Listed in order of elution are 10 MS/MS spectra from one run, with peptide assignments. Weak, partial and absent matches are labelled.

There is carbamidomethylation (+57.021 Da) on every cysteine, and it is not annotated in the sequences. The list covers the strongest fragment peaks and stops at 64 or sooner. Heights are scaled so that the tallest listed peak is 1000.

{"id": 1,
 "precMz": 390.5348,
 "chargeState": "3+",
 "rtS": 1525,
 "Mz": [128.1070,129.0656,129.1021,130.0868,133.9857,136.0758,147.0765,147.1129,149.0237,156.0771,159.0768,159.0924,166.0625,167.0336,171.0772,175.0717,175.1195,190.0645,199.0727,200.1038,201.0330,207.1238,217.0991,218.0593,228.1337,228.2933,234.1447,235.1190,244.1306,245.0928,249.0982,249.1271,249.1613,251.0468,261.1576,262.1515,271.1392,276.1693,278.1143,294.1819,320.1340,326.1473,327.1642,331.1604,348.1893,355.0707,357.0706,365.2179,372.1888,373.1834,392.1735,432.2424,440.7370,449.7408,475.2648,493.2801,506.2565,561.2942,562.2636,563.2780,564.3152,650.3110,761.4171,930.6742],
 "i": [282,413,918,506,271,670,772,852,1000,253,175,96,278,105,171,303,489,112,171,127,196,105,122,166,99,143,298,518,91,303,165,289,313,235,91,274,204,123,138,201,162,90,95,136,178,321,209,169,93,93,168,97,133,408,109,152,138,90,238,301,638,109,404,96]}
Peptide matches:
1. SSPHSLNVNSK	95%
Modified residues: none
Formula: C48H80N16O18
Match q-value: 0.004
Source protein: Uncharacterized protein (A0A8R2DLR8)
Order not fixed by the main ion series: S5-L6, N7-V8
Assigned peaks:
y1-H2O 129.1021
y1-NH3 130.0868
a2 147.0765
y1 147.1129
b2 175.0717
y2 234.1447
a3 244.1306
y3-NH3 331.1604
y3 348.1893
y8-H2O 2+ 440.7370
y8 2+ 449.7408
y5 561.2942
y7 761.4171

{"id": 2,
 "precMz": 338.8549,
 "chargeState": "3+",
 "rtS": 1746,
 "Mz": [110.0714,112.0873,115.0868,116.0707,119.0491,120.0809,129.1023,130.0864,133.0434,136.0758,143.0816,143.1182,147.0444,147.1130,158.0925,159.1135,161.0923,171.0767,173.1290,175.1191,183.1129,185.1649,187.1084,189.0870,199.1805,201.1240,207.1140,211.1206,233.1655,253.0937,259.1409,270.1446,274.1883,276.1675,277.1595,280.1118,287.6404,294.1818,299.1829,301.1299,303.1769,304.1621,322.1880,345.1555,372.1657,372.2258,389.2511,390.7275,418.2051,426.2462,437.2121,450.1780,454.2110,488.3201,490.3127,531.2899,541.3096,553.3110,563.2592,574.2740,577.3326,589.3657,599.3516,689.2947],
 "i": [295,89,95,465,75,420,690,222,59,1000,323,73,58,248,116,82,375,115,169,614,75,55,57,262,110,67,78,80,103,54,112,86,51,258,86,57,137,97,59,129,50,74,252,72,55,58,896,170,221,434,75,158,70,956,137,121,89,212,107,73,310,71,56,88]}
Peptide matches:
1. YAARPPSPR	70%
Assigned peaks:
immonium R-NH3 112.0873
immonium Y 136.0758
y1-NH3 158.0925
y1 175.1191
a2 207.1140
y5 2+ 277.1595
internal AAR 299.1829
y7 2+ 390.7275
y8 2+ 426.2462
y5 553.3110

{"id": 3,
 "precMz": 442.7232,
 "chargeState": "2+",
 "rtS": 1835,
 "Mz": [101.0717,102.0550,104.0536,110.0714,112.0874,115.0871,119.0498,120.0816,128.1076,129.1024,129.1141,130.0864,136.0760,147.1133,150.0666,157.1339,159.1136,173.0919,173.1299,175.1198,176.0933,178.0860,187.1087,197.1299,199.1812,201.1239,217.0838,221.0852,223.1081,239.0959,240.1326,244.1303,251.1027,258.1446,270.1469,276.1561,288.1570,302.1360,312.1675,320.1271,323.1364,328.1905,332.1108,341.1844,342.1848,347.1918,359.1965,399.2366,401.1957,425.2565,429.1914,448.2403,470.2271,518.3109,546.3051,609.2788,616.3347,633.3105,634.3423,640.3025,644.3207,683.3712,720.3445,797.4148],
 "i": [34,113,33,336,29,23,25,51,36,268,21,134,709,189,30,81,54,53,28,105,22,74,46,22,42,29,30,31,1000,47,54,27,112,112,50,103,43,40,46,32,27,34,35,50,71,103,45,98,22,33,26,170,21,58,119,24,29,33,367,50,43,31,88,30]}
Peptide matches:
1. SYSVTAEK	95%
Modified residues: none
Formula: C38H61N9O15
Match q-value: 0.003
Source protein: Nodal modulator 1 (A0A8R2LWA9)
Order not fixed by the main ion series: S1-Y2, S3-V4
Assigned peaks:
immonium E 102.0550
y1-H2O 129.1024
y1-NH3 130.0864
immonium Y 136.0760
y1 147.1133
internal SV-CO 159.1136
internal TA 173.0919
internal VT-CO 173.1299
internal SV 187.1087
internal VT 201.1239
a2 223.1081
b2 251.1027
y2-H2O 258.1446
internal SVT-H2O 270.1469
y2 276.1561
internal SVT 288.1570
internal TAE 302.1360
b3-H2O 320.1271
y3 347.1918
y4 448.2403
y6-H2O 616.3347
y6 634.3423

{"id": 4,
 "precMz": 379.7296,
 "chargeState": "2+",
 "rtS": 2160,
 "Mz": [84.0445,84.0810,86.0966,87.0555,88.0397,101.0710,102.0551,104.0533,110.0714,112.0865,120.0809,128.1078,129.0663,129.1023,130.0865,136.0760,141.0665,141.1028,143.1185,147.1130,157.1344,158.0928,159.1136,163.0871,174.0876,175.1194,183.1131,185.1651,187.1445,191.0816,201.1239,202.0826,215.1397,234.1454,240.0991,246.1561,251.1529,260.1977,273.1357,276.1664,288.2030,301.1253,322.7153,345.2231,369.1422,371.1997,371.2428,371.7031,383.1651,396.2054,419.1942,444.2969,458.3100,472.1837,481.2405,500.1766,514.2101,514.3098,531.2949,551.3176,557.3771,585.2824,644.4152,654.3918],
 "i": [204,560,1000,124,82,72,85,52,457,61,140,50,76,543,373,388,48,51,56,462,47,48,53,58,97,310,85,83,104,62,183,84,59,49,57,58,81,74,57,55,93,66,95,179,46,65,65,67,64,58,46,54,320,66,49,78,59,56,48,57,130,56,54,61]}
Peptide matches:
1. NSVIVAR	95%
Modified residues: none
Formula: C32H59N11O10
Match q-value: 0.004
Order not fixed by the main ion series: none
Assigned peaks:
immonium L/I 86.0966
a1 87.0555
immonium R-NH3 112.0865
y1-NH3 158.0928
a2 174.0876
y1 175.1194
b2 202.0826
y2 246.1561
y3 345.2231
y4 458.3100
y5 557.3771
y6 644.4152

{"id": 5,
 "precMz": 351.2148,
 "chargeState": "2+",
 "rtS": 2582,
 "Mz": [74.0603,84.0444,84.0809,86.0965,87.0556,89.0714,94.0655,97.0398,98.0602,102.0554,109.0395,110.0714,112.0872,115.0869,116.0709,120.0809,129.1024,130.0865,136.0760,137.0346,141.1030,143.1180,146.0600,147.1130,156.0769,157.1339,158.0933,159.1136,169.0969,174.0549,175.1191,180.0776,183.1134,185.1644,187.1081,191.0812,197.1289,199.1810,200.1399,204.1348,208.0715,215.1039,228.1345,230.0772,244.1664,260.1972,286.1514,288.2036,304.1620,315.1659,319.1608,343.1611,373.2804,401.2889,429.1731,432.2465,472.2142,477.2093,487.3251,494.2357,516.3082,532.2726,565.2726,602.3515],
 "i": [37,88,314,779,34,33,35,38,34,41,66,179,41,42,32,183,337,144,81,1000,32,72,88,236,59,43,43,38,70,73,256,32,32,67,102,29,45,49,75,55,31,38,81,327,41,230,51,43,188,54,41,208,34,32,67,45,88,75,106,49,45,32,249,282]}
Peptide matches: no confident match

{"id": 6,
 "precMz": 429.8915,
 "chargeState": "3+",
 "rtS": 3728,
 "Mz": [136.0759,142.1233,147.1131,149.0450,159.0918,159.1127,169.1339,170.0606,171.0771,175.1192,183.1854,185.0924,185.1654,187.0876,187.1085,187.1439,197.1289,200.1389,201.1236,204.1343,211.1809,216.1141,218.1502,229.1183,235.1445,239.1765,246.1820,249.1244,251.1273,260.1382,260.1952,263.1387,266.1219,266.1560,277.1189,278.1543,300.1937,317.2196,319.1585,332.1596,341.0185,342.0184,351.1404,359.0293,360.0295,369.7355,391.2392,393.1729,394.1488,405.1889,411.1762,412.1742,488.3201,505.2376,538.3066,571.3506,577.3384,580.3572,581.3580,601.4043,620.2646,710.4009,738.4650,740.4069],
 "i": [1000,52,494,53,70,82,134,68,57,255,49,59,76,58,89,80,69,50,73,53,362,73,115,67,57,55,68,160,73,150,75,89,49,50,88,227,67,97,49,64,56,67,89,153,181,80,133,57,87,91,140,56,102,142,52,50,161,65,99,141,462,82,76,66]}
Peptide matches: no confident match

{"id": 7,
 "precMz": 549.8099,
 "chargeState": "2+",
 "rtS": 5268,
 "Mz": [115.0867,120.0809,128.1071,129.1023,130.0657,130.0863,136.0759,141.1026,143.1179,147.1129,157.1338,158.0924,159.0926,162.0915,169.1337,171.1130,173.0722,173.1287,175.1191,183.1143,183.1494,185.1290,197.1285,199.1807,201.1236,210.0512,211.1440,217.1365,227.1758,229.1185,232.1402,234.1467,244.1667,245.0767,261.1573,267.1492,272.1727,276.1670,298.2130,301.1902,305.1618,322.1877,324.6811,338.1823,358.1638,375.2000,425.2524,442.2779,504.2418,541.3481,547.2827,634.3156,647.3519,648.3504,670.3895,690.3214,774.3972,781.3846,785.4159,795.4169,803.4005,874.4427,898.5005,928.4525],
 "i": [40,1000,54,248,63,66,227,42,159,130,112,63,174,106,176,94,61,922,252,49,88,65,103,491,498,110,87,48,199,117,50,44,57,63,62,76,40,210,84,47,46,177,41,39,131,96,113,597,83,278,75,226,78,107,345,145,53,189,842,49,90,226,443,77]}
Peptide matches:
1. SLIDEVPIGR	99%
Modified residues: none
Formula: C48H83N13O16
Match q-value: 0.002
Source protein: GPN-loop GTPase (A0A8R2R6J5)
Order not fixed by the main ion series: S1-L2, P7-I8
Assigned peaks:
internal IG-CO 143.1179
y1-NH3 158.0924
internal VP-CO 169.1337
internal IG 171.1130
a2 173.1287
y1 175.1191
b2-H2O 183.1143
internal PI-CO 183.1494
internal VP 197.1285
b2 201.1236
internal PI 211.1440
internal ID 229.1185
y2 232.1402
internal DE 245.0767
internal IDE 358.1638
y4-NH3 425.2524
y4 442.2779
y5 541.3481
y6 670.3895
y7 785.4159
y8 898.5005
Looks chimeric with: LIALWENNK [z=2] - y1 147.1129, b2 227.1758, y2 261.1573, b3 298.2130, y3 375.2000, y4 504.2418, y5 690.3214, y6 803.4005, y7 874.4427

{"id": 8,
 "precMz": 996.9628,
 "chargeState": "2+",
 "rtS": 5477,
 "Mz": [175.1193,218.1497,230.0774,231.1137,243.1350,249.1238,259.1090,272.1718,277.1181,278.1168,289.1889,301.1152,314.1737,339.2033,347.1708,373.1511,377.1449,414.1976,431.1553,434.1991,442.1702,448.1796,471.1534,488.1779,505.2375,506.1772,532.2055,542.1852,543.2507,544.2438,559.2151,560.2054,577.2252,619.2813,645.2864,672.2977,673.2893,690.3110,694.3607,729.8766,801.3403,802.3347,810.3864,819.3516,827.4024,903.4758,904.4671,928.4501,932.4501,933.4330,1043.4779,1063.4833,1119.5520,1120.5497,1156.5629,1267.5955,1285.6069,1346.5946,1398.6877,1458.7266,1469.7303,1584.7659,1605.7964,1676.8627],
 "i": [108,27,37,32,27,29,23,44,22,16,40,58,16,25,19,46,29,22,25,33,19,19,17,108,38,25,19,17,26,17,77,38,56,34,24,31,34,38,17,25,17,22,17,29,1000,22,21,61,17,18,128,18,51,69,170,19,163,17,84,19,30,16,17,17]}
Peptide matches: not identified

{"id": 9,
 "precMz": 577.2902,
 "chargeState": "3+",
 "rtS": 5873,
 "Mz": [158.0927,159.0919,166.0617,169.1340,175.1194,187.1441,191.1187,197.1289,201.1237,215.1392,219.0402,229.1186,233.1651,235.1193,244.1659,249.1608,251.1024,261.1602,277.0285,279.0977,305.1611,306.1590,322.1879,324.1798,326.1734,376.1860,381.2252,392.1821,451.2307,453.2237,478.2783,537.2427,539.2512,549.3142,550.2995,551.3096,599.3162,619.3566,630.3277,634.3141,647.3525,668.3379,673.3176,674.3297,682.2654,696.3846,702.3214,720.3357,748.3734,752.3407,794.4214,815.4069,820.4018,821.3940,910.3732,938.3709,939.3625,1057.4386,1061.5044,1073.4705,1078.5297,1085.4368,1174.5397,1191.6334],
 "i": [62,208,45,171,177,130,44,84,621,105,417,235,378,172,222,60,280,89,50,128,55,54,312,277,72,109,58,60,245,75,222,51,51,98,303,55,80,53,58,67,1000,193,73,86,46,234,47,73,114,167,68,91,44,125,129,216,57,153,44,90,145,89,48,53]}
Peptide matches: no confident match

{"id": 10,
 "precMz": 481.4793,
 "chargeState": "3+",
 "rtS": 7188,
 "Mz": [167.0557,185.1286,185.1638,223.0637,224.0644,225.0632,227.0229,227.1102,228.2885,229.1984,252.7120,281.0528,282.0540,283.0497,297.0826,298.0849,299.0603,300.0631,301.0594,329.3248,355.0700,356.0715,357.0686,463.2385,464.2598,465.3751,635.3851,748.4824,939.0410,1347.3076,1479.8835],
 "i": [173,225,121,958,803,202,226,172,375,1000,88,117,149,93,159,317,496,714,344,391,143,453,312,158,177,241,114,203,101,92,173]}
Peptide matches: unidentified

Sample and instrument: The sample was taken from Bombyx mori. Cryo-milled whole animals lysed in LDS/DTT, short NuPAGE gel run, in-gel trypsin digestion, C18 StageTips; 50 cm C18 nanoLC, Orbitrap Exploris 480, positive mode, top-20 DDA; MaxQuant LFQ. Sample conditions: material: whole animal; time: egg, freshly laid (white); stage: egg. Enzymatic digestion was performed using trypsin. Mass spectrometer: Orbitrap Exploris 480. Fragmentation method: HCD.